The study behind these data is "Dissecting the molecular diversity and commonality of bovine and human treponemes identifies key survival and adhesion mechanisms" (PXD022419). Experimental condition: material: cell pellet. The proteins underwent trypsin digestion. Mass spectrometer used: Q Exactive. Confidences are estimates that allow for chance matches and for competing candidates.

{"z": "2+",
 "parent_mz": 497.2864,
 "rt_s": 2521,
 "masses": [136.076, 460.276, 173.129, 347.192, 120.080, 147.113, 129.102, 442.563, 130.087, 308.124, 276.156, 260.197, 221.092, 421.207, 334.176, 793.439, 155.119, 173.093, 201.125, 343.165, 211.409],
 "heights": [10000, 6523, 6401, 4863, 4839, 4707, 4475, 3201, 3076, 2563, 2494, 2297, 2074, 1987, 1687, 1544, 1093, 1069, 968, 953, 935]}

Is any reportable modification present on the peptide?
None to report.

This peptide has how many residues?
The peptide is 9 residues long.

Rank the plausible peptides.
{"LSGYILAEK": "almost certain"}

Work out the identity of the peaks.
129.102 [y1-H2O+], 130.087 [y1-NH3+], 136.076 [Y immonium], 147.113 [y1+], 173.129 [a2+], 201.125 [b2+], 221.092 [int GY], 276.156 [y2+], 308.124 [int SGY], 334.176 [int GYI], 347.192 [y3+], 421.207 [b4+], 460.276 [y4+], 793.439 [y7+]

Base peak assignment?
The ion at m/z 136.076 is Y immonium, corresponding to the immonium ion of tyrosine.

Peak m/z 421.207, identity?
The signal at m/z 421.207 is annotated b4+: the first 4 residues (LSGY), charge 1+.